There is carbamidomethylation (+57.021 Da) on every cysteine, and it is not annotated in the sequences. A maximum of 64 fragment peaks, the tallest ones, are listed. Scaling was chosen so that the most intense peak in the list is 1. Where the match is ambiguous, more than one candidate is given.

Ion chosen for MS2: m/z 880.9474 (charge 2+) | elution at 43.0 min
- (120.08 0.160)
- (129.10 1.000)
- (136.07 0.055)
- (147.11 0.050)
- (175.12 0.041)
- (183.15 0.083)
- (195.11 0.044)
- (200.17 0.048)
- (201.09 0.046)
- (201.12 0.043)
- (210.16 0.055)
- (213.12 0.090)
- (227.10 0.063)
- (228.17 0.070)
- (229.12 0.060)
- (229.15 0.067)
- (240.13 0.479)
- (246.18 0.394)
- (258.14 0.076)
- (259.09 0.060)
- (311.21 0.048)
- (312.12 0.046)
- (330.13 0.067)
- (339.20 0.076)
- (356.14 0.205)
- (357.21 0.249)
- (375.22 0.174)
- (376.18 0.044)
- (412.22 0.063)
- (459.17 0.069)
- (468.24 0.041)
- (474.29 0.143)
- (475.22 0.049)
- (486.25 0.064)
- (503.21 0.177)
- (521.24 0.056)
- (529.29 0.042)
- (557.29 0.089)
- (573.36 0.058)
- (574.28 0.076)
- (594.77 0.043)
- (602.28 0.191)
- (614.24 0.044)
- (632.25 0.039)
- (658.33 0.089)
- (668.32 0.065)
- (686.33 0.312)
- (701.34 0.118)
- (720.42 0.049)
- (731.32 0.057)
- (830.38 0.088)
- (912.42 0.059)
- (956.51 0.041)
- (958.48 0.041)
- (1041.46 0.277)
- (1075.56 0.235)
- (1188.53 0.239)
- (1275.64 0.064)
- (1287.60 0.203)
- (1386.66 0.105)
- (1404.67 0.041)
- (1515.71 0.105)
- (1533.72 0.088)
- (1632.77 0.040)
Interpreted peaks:
immonium F: 120.08
a2: 200.17
internal EA: 201.09
internal VE-CO: 201.12
b2-H2O: 210.16
internal EP: 227.10
b2: 228.17
internal VE: 229.12
y2-NH3: 229.15
internal EK-H2O: 240.13
y2: 246.18
internal EK: 258.14
internal EE: 259.09
internal EEA-H2O: 312.12
internal EEA: 330.13
b3-H2O: 339.20
internal EPE: 356.14
b3: 357.21
y3: 375.22
internal EFV: 376.18
internal EEAE: 459.17
b4-H2O: 468.24
y4: 474.29
b4: 486.25
internal PEEF: 503.21
b9(2+): 521.24
a5: 529.29
b5: 557.29
y5: 573.36
b10(2+): 594.77
internal PEEFV: 602.28
a6: 658.33
b6-H2O: 668.32
b6: 686.33
internal PEEFVV: 701.34
y6: 720.42
b8: 912.42
b9: 1041.46
y9: 1075.56
b10: 1188.53
y11: 1275.64
b11: 1287.60
b12: 1386.66
y12: 1404.67
b13: 1515.71
y13: 1533.72
Peptide candidates:
  KVEEAEPEEFVVEKV	0.99
Mods: none | Chemical formula: C79H125N17O28 | Monoisotopic mass: 1759.8880 Da | Share of listed intensity explained: 74% | Protein's organism: Homo sapiens | Observed mass: 1759.880 Da | Order not shown by the fragments: K1-V2, P7-E8, K14-V15

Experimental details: Sample source (organism): Homo sapiens. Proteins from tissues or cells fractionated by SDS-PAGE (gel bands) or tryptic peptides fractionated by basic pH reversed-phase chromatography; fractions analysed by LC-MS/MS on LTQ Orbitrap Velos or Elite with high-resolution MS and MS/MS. Experimental condition: clinical group: histologically normal; time: fetal; material: liver; extract: basic reversed-phase peptide fractionation; method: basic reversed-phase fractionation, LTQ Orbitrap Elite; fraction: 03. The fragmentation method was HCD.